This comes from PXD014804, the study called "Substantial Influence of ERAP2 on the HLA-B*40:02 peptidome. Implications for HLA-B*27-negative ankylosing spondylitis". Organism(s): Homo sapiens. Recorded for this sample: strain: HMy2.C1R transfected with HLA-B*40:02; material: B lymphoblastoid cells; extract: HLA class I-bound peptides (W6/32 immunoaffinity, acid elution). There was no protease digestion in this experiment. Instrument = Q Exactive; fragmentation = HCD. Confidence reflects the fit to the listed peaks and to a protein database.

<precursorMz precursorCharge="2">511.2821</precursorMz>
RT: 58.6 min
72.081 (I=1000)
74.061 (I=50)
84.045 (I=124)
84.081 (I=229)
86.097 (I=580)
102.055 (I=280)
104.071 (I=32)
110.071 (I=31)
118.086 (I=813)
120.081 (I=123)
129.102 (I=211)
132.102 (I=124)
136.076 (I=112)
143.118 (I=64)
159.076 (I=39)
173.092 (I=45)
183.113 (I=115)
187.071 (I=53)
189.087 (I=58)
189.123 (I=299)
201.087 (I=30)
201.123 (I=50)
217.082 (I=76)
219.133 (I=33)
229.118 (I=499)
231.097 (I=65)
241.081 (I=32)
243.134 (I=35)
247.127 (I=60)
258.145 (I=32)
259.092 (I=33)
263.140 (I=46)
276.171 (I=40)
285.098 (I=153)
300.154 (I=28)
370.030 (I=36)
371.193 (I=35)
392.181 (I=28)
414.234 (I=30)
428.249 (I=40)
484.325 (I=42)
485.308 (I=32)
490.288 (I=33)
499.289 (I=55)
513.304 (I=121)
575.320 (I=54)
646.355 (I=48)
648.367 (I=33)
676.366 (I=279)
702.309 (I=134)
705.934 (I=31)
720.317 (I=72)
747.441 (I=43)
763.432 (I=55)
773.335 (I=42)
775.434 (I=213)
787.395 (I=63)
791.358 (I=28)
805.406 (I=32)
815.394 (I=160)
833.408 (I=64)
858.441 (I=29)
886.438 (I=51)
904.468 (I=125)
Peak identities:
| m/z | ion |
|---|---|
| 72.081 | imm V |
| 84.045 | imm E-H2O |
| 84.081 | imm K-NH3 |
| 102.055 | imm E |
| 118.086 | y1+ |
| 136.076 | imm Y |
| 159.076 | EG-CO internal |
| 187.071 | EG internal |
| 229.118 | y2-H2O+ |
| 247.127 | y2+ |
| 258.145 | b2+ |
| 263.140 | VY internal |
| 392.181 | YVE internal |
| 414.234 | b4+ |
| 485.308 | a5+ |
| 513.304 | b5+ |
| 648.367 | a6+ |
| 676.366 | b6+ |
| 747.441 | a7+ |
| 775.434 | b7+ |
| 904.468 | b8+ |
Proposed sequence: KEGVVYVEV, probability 0.99
Mods: none | Molecular formula: C47H76N10O15 | Calculated monoisotopic mass: 1020.5492 Da | Error: +0.5 ppm | Explained intensity: 55% | Bond coverage: 6 of 8 | Protein: Adenosine deaminase (ADA, P00813) | Species: Homo sapiens | Residues whose order the peaks leave open: K1-E2, G3-V4